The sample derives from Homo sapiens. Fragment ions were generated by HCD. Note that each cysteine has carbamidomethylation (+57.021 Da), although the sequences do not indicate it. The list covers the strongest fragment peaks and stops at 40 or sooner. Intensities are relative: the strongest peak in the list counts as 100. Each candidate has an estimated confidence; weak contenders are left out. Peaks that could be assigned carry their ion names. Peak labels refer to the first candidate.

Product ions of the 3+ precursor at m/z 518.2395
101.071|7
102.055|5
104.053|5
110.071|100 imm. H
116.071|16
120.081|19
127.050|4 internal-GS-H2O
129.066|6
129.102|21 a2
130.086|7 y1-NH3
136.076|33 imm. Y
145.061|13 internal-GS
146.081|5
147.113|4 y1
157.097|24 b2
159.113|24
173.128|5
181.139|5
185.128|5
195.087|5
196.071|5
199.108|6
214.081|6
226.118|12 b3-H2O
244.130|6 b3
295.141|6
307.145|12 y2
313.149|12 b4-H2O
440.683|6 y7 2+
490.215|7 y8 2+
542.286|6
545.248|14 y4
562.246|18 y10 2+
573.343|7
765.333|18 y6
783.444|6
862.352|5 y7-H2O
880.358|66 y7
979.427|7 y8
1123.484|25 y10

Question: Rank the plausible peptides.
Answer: VGSSVGSVN[Deamidated]GYHTCK - confident, 99%